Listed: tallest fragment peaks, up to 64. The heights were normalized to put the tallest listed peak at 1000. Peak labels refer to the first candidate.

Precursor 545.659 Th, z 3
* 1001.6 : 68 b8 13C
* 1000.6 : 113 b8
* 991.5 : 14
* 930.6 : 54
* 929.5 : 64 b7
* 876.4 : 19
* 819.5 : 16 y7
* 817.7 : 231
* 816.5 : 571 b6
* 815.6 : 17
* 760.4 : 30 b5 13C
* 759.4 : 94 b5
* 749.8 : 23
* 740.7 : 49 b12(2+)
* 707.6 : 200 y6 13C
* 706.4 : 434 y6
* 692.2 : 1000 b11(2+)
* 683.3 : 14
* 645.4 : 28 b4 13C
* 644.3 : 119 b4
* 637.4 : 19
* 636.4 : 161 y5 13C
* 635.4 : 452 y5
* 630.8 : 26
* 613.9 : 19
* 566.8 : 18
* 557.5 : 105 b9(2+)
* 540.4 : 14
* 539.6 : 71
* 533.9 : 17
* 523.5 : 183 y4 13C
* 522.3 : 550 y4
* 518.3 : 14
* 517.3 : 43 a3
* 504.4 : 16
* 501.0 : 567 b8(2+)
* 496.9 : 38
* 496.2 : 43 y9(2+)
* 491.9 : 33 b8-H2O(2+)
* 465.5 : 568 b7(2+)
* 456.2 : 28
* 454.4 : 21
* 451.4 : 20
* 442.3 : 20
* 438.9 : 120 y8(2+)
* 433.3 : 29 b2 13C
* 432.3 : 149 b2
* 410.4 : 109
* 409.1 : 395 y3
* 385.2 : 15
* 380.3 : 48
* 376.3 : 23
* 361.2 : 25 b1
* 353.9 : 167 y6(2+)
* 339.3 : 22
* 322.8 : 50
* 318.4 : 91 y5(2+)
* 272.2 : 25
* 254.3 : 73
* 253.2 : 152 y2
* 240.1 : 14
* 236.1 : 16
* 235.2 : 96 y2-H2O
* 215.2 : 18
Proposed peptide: (tmt)-MALVDGLALLRPH
ID confidence: very strong
Lower-ranked matches: none in contention
PTMs: a TMT 6/10/11-plex tag on the N-terminus
Formula: C71[13C]4H128N19[15N]O18S
Matched intensity: 86%
Bonds covered: 11 of 12
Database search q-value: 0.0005
Protein: Cullin-associated NEDD8-dissociated protein 1 (PAPYR_1660, A0ABQ8UUC3)
Measured neutral mass: 1633.955 Da

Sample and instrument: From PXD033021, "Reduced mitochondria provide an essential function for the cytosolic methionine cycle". This one is from Paratrimastix pyriformis. Recorded for this sample: material: cells; tmt channels: differential centrifugation subcellular fractions (LOPIT). For digestion, trypsin was used. The measurements used Orbitrap Fusion as the mass spectrometer and CID for fragmentation. Fragment masses are of low resolution, good to about 0.5 m/z.